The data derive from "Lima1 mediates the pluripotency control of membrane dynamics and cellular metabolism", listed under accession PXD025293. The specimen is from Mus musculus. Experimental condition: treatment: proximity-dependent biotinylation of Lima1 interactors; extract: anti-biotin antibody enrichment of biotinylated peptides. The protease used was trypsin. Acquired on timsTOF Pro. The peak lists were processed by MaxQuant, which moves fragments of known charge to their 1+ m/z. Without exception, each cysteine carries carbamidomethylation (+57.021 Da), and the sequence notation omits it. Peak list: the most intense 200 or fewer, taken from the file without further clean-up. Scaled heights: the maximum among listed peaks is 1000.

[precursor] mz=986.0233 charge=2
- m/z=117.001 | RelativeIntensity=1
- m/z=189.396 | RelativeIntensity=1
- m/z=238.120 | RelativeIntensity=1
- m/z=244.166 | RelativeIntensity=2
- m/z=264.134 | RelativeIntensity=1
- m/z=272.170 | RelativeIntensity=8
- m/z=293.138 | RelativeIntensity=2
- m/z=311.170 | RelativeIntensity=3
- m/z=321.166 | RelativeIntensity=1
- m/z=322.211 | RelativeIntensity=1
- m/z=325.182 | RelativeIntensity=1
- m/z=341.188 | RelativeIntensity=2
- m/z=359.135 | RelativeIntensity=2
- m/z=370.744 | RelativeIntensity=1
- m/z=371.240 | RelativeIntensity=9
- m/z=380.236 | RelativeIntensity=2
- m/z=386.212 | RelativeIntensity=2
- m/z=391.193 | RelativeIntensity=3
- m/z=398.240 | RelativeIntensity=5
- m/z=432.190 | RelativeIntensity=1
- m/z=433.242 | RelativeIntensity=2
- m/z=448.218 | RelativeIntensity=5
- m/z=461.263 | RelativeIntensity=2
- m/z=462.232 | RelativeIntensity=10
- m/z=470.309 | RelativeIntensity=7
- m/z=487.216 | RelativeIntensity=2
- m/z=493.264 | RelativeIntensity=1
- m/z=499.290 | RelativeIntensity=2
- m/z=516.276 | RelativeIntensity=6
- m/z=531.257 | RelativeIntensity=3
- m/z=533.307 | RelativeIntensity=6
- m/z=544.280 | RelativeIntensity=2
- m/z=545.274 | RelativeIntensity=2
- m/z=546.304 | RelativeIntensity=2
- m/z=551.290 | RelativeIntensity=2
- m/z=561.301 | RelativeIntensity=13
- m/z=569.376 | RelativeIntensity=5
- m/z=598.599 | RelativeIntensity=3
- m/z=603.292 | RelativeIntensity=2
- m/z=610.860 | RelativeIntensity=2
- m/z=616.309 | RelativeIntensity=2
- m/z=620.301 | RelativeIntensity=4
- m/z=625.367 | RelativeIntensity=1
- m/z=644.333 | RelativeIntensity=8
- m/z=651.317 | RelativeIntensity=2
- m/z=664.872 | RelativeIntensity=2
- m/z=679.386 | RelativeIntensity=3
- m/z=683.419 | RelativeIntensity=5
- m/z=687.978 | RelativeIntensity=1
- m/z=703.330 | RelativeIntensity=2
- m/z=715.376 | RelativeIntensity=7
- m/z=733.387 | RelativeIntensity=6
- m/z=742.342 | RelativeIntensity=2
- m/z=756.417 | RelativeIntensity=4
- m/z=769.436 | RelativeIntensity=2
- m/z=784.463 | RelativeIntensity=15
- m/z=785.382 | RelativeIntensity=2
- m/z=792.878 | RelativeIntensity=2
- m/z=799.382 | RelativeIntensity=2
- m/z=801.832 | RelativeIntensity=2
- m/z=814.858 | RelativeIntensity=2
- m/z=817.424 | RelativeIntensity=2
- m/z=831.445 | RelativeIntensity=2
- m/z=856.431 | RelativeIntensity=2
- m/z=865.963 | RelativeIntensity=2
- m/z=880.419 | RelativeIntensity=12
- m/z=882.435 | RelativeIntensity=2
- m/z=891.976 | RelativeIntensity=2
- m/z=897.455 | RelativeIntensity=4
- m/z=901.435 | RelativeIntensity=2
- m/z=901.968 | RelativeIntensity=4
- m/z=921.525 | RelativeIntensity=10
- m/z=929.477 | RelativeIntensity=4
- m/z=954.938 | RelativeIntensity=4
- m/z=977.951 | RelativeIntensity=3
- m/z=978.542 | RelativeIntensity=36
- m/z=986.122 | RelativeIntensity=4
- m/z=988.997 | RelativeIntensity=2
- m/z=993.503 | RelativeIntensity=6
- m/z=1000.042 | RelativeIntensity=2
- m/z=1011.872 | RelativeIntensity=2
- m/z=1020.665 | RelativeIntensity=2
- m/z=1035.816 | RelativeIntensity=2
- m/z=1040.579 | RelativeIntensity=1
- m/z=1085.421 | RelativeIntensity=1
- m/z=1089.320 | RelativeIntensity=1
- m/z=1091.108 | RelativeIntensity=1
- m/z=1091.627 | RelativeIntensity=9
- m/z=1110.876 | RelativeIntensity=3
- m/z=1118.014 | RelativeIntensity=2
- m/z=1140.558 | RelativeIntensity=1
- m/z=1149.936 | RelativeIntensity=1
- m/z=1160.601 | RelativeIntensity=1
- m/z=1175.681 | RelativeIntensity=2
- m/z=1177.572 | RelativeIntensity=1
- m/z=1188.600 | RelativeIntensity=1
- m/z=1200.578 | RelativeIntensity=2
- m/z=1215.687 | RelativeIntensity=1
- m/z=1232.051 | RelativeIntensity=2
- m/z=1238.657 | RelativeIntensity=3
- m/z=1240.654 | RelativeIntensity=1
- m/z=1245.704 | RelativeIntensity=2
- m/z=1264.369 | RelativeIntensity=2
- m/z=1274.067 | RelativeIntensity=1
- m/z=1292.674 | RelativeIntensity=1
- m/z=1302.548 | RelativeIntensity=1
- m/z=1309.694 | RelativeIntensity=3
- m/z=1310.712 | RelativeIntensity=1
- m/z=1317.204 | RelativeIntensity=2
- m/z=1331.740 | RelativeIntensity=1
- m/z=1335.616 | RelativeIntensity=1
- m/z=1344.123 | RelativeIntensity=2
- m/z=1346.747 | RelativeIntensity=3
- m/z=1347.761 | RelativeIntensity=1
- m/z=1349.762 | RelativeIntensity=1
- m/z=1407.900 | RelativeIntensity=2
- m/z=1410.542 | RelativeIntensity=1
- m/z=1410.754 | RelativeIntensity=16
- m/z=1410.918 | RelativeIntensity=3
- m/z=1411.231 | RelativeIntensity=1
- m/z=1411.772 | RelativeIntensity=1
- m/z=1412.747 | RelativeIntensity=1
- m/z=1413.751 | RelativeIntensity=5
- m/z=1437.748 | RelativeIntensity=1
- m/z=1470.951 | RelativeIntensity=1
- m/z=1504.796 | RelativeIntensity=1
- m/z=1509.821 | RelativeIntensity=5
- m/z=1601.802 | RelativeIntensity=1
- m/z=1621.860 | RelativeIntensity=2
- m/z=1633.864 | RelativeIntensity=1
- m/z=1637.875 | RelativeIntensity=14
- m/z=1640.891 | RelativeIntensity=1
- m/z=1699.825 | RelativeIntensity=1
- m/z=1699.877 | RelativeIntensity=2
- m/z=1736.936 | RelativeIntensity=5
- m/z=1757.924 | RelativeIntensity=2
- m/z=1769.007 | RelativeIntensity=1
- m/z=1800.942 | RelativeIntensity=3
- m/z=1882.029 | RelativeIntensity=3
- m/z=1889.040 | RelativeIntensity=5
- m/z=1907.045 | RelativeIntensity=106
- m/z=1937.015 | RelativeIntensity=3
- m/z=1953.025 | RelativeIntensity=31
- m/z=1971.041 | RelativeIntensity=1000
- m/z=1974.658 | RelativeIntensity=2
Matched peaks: [(272.170, "y2"), (371.240, "y3"), (470.309, "y4"), (569.376, "y5"), (683.419, "y6"), (784.463, "y7"), (921.525, "y8"), (978.542, "y9"), (1091.627, "y10"), (1238.657, "y11"), (1309.694, "y12"), (1410.754, "y13"), (1509.821, "y14"), (1637.875, "y15"), (1800.942, "y16"), (929.477, "y17++"), (462.232, "b4"), (561.301, "b5"), (733.387, "b7"), (880.419, "b8"), (993.503, "b9"), (1699.877, "b16"), (1245.704, "y12-CH4SO"), (1292.674, "y12-NH3"), (1346.747, "y13-CH4SO"), (1736.936, "y16-CH4SO"), (544.280, "b5-NH3"), (644.333, "b6-H2O"), (715.376, "b7-H2O"), (1437.748, "b14-CH4SO"), (533.307, "a5"), (1971.041, "p"), (1347.761, "y13-CH4SO isotope")]
Rank 1: IGYQVTAM[Oxidation]IGHTNVVVPR (0.90)
PTMs: oxidation on M8 | Formula: C87H143N25O25S | Precursor error: -4.4 ppm | Protein's organism: Mus musculus | Residues the ladder does not order: P17-R18